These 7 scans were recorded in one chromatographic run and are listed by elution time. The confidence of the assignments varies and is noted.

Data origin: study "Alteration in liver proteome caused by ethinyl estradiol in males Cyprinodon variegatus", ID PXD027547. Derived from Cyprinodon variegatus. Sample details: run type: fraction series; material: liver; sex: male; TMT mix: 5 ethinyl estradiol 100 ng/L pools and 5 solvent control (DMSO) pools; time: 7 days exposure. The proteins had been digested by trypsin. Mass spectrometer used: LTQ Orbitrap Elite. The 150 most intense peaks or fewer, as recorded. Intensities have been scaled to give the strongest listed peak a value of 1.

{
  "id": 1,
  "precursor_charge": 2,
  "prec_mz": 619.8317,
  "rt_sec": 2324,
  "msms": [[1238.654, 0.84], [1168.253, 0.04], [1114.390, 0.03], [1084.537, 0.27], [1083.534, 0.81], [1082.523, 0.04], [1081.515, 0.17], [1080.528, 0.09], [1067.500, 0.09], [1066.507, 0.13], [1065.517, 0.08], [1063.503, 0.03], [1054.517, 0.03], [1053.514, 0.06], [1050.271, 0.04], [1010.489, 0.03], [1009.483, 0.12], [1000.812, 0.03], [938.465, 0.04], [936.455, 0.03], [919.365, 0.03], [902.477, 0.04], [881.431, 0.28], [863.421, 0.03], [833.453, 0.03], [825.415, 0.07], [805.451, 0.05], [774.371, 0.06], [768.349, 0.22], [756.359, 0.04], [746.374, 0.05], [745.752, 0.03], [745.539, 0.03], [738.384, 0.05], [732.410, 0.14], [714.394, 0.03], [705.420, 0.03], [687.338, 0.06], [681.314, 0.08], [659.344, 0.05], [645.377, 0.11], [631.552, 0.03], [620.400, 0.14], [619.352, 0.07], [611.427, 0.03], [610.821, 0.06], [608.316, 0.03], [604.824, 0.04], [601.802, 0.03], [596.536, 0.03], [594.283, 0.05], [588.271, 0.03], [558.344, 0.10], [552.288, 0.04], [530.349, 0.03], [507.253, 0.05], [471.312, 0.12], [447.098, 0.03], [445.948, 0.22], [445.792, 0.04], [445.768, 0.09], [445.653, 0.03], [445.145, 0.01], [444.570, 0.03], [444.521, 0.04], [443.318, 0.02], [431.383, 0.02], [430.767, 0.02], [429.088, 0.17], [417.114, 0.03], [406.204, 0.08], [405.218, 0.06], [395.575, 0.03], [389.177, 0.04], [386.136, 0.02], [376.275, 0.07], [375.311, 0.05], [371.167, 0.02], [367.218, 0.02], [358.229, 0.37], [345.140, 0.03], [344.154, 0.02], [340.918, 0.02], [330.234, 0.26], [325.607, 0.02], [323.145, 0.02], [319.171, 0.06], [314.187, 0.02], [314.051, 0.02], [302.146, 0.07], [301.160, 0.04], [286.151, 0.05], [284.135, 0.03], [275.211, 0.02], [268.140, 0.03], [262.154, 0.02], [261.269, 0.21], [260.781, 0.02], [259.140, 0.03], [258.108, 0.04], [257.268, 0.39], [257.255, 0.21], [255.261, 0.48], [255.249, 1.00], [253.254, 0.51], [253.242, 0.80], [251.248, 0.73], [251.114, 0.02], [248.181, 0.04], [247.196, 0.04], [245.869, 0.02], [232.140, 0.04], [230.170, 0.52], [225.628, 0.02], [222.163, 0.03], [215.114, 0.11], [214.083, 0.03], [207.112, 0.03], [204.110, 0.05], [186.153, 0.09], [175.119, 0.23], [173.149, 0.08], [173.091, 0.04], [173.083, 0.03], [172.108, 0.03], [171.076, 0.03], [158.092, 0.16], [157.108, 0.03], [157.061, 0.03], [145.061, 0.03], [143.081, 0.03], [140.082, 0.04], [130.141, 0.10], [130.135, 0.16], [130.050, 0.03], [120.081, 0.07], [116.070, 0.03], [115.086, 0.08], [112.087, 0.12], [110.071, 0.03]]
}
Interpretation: [+229.1629]-QLSSSTSSGR
Conf.: fair, 75%
Also possible: none
Identified fragments:
112.087 Imm-R-NH3
130.135 reporter ion
130.141 reporter ion
157.108 y1-H2O
158.092 y1-NH3
175.119 y1
215.114 y2-NH3
230.170 whole tag
232.140 y2
301.160 y3-H2O
302.146 y3-NH3
319.171 y3
330.234 a1
358.229 b1
389.177 y4-NH3
406.204 y4
443.318 a2
471.312 b2
507.253 y5
530.349 a3
558.344 b3
594.283 y6
610.821 p-H2O++
645.377 b4
681.314 y7
714.394 b5-H2O
732.410 b5
768.349 y8
833.453 b6
863.421 y9-H2O
881.431 y9
902.477 b7-H2O
1238.654 p

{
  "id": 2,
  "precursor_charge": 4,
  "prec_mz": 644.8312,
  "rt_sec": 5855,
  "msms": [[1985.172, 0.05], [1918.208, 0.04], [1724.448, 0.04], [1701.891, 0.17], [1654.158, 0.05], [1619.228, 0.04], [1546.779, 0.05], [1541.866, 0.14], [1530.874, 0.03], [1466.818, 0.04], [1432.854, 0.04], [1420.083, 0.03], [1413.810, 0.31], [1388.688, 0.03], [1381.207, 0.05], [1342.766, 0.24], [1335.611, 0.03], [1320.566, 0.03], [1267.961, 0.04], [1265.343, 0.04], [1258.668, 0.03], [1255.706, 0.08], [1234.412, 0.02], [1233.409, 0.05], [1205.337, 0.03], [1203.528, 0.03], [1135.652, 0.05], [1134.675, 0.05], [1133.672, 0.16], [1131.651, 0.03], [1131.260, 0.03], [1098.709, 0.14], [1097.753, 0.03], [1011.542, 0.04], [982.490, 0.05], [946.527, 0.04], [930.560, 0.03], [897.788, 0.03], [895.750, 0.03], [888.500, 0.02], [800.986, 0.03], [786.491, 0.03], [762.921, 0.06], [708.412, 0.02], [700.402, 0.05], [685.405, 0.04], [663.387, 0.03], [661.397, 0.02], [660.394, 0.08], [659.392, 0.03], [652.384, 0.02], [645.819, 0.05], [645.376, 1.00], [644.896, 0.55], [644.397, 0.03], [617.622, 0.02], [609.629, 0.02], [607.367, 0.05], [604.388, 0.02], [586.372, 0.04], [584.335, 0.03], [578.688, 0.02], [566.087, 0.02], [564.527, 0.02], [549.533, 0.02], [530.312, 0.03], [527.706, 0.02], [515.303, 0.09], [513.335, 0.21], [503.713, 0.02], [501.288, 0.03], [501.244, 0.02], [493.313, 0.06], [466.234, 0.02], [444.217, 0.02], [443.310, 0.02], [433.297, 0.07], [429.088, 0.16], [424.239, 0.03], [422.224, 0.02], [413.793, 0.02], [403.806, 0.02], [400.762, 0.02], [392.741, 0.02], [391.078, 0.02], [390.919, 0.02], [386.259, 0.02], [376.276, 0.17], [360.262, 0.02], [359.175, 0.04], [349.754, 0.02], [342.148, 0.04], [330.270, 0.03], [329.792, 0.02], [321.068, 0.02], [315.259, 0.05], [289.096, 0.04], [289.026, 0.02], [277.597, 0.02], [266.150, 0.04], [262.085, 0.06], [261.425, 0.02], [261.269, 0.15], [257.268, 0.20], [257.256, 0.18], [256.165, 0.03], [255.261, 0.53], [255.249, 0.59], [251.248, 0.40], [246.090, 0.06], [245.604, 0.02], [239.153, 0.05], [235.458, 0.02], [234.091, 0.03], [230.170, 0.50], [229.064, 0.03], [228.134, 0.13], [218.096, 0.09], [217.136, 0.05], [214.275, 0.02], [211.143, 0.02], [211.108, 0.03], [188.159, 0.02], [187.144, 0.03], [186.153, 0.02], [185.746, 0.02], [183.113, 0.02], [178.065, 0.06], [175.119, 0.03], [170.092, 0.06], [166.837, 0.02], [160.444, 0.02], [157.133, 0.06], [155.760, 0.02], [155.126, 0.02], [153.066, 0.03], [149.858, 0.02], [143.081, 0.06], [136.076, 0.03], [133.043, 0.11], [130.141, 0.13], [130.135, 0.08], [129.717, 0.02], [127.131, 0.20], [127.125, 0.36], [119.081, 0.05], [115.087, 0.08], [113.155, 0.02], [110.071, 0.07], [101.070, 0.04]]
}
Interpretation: AALNMLTC[+57.0215]C[+57.0215]QAEDLK[+229.1629]DHK[+229.1629]
Conf.: firm, 99%
Also possible: none
Identified fragments:
101.070 Imm-Q
110.071 Imm-H
115.087 a2
127.125 reporter ion
127.131 reporter ion
130.135 reporter ion
130.141 reporter ion
133.043 Imm-C(cam)
143.081 b2
230.170 whole tag
256.165 b3
359.175 internal LNM
376.276 y1
493.313 y4++
501.244 b5
513.335 y2
586.372 internal DLK[+229.1629]
607.367 y6++
762.921 y9-NH3++
1098.709 y5
1342.766 y7
1413.810 y8
1541.866 y9
1701.891 y10

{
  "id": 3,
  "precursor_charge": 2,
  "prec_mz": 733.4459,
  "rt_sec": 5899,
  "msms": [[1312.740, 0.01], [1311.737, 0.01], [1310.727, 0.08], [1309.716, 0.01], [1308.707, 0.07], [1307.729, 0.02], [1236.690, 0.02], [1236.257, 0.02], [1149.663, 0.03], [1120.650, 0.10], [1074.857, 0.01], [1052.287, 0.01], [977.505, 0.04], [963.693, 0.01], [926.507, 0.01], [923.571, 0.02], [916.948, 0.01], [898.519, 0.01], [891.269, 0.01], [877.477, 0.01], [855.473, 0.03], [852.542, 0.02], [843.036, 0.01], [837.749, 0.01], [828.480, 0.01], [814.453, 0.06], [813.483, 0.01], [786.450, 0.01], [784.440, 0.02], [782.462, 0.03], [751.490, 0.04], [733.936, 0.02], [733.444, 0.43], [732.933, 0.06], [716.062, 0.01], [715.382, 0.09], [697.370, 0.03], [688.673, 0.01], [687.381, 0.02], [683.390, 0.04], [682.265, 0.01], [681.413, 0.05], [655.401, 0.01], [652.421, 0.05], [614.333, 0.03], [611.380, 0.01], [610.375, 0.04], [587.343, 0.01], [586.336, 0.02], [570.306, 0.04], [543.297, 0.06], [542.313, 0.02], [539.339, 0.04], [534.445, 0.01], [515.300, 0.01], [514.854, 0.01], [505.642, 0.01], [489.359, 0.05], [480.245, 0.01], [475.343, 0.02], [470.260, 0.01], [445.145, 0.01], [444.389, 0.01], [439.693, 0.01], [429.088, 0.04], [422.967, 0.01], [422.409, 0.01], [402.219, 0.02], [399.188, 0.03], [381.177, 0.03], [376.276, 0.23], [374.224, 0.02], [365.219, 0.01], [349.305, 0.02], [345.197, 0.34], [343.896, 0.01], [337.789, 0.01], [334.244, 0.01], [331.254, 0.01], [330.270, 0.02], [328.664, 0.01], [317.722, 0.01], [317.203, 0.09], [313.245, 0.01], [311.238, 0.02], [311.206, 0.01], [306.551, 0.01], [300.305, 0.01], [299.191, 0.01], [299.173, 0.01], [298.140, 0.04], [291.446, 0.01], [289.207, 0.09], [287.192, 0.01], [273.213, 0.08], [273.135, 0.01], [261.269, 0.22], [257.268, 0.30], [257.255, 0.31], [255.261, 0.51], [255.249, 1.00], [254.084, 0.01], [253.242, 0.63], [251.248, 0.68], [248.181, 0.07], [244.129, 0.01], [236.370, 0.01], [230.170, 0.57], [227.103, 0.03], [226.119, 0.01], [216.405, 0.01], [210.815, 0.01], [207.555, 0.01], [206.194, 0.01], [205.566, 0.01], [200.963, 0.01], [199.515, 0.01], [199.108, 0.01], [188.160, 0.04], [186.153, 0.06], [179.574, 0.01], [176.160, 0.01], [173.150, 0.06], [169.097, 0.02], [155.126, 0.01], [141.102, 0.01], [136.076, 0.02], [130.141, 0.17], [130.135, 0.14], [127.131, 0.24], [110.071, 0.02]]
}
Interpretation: [+229.1629]-SPEATVYLK[+229.1629]
Conf.: fair, 80%
Also possible: none
Identified fragments:
127.131 reporter ion
130.135 reporter ion
130.141 reporter ion
136.076 Imm-Y
230.170 whole tag
289.207 a1
317.203 b1
376.276 y1
489.359 y2
515.300 a3
543.297 b3
586.336 a4
587.343 a4 M+1
614.333 b4
652.421 y3
697.370 b5-H2O
715.382 b5
751.490 y4
786.450 a6
814.453 b6
852.542 y5
923.571 y6
977.505 b7
1149.663 y8

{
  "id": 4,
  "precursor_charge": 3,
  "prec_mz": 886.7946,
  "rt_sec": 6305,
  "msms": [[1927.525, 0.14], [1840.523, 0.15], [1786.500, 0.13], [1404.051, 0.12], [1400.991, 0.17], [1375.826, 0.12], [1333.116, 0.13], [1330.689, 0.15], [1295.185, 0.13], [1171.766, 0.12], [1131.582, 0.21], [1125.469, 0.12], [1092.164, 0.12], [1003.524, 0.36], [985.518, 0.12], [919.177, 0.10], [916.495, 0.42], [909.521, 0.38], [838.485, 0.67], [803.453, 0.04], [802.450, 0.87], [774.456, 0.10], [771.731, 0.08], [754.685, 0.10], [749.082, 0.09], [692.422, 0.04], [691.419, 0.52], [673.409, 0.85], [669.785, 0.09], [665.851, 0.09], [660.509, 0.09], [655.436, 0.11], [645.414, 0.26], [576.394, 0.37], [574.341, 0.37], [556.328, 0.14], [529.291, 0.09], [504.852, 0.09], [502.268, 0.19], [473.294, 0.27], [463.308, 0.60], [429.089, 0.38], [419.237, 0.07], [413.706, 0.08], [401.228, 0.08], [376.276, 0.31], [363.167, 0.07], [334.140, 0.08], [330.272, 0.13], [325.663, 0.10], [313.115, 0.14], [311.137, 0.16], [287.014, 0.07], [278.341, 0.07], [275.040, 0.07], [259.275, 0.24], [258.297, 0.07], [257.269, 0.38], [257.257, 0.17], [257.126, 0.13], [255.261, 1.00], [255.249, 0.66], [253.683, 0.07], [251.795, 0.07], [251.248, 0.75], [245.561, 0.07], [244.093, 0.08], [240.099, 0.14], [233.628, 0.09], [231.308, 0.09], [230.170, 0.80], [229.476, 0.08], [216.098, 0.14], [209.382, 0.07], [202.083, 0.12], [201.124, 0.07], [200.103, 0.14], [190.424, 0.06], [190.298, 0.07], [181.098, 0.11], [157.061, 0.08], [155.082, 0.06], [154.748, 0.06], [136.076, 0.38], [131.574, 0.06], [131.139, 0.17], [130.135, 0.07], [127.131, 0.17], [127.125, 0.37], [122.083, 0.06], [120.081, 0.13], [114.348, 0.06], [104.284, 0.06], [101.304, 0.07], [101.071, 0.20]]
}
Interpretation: K[+229.1629]DTVENSQQAYQQAFDISK[+229.1629]
Conf.: firm, 99%
Also possible: none
Identified fragments:
101.071 Imm-Q
120.081 Imm-F
127.125 reporter ion
127.131 reporter ion
130.135 reporter ion
131.139 reporter ion
136.076 Imm-Y
200.103 internal QA
201.124 internal TV
202.083 internal NS
216.098 internal SQ
230.170 whole tag
244.093 internal EN
257.126 internal QQ
330.272 a1
334.140 internal AFD
363.167 internal QAY
376.276 y1
463.308 y2
473.294 b2
502.268 b7++
556.328 b3-H2O
574.341 b3
576.394 y3
645.414 a4
665.851 b10++
673.409 b4
691.419 y4
692.422 y4 M+1
774.456 a5
802.450 b5
803.453 b5 M+1
838.485 y5
909.521 y6
916.495 b6
985.518 b7-H2O
1003.524 b7
1131.582 b8
1330.689 b10

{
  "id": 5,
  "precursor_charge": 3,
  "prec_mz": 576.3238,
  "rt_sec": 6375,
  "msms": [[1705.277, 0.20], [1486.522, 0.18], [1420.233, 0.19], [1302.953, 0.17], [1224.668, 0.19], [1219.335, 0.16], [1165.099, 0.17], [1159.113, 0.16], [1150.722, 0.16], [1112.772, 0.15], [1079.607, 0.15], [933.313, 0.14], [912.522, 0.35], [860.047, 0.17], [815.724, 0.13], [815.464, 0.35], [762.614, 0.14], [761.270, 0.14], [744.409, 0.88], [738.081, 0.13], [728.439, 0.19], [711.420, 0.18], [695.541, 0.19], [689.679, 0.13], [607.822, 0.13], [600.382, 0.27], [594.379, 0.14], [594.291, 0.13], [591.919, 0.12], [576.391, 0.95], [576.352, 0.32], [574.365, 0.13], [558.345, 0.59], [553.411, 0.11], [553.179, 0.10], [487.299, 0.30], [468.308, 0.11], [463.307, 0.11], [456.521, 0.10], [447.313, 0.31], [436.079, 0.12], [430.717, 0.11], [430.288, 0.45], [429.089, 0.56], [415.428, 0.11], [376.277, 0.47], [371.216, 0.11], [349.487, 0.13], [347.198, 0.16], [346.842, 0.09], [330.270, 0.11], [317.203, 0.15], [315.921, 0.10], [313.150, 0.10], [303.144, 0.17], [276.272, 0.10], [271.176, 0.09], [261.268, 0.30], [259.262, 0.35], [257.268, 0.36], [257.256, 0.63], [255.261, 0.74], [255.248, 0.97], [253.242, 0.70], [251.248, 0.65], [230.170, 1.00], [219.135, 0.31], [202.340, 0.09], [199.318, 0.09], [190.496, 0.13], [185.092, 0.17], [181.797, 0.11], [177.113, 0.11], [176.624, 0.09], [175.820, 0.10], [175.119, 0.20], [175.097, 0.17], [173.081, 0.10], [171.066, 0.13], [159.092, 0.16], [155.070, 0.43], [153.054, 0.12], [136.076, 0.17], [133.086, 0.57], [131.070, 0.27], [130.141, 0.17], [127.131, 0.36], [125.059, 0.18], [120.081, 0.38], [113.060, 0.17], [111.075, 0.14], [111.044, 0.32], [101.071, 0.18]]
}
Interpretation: [+229.1629]-SLQADAPSQLAQIR
Conf.: good, 90%
Also possible: none
Identified fragments:
101.071 Imm-Q
127.131 reporter ion
130.141 reporter ion
175.119 y1
230.170 whole tag
271.176 y2-NH3
317.203 b1
430.288 b2
487.299 y4
558.345 b3
600.382 y5
711.420 y6-NH3
728.439 y6
744.409 b5
815.464 y7
912.522 y8

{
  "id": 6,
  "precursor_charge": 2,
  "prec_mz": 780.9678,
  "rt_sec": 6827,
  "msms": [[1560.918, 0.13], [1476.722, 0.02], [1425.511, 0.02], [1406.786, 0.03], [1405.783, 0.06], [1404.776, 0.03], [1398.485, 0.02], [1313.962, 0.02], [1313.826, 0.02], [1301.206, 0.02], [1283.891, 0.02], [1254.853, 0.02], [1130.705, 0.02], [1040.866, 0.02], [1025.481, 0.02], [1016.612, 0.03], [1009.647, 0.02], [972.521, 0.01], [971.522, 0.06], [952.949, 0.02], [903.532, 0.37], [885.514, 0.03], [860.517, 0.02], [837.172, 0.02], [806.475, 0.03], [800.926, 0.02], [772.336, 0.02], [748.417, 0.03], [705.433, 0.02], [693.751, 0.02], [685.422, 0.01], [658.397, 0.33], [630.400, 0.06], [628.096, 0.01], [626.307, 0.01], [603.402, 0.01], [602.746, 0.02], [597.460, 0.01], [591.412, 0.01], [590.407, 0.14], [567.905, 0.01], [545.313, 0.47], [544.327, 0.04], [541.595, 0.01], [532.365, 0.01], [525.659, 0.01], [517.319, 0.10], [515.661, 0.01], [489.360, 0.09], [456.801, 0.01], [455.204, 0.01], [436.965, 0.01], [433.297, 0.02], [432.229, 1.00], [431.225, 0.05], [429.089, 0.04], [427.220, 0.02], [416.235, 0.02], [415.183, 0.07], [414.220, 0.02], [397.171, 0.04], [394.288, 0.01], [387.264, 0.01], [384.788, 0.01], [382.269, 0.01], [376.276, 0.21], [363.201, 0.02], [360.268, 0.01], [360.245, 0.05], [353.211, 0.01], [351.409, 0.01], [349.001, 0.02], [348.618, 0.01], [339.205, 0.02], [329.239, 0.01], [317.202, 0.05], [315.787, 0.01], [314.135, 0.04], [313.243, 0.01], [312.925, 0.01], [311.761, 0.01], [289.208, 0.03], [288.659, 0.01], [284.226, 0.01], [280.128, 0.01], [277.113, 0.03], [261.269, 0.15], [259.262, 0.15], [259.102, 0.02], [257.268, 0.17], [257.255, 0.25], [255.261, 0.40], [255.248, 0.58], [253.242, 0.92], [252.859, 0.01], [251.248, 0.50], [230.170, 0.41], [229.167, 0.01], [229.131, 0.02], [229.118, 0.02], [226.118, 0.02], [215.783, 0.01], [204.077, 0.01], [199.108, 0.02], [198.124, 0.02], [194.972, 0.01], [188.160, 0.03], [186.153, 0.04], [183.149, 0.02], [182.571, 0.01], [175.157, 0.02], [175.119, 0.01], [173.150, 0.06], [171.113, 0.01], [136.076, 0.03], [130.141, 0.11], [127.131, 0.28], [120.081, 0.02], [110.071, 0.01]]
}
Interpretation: [+229.1629]-SDIIPTDTIK[+229.1629]
Conf.: firm, 99%
Also possible: none
Identified fragments:
127.131 reporter ion
130.141 reporter ion
230.170 whole tag
289.208 a1
314.135 internal PTD
317.202 b1
376.276 y1
414.220 b2-H2O
415.183 internal PTDT
427.220 internal IPTD
432.229 b2
489.360 y2
517.319 a3
545.313 b3
590.407 y3
591.412 y3 M+1
630.400 a4
658.397 b4
705.433 y4
806.475 y5
903.532 y6
971.522 b7
972.521 b7 M+1
1016.612 y7
1560.918 p

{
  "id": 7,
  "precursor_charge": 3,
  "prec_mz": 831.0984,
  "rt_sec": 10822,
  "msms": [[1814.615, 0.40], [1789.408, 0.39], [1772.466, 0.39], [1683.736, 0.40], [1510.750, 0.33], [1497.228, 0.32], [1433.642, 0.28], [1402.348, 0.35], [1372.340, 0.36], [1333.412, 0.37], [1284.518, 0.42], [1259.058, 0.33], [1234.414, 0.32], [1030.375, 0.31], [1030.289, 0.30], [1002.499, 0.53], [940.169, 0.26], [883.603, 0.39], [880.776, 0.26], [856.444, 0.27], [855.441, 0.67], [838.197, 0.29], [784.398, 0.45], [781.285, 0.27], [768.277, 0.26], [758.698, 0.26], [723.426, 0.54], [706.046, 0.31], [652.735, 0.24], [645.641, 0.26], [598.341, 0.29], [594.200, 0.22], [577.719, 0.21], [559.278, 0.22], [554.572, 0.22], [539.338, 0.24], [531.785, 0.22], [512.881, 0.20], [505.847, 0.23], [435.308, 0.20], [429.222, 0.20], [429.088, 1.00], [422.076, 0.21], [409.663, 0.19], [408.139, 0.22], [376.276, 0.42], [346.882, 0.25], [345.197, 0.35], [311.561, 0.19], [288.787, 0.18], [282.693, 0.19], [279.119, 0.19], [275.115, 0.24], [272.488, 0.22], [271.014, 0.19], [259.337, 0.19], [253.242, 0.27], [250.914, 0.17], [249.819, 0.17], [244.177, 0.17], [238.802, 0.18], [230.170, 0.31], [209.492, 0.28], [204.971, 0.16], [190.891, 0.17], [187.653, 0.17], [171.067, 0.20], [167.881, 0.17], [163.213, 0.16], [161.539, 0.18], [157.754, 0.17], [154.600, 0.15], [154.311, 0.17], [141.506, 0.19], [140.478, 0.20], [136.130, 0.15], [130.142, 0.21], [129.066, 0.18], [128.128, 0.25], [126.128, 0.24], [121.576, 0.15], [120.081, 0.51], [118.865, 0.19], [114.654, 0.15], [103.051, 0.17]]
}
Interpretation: [+229.1629]-N[+0.9840]GPVEGAFLVYEDFPSYK[+229.1629]
Conf.: good, 90%
Also possible: none
Identified fragments:
120.081 Imm-F
126.128 reporter ion
128.128 reporter ion
130.142 reporter ion
230.170 whole tag
345.197 b1
376.276 y1
539.338 y2
598.341 b4
723.426 y4
784.398 b6
855.441 b7
856.444 b7 M+1
1002.499 b8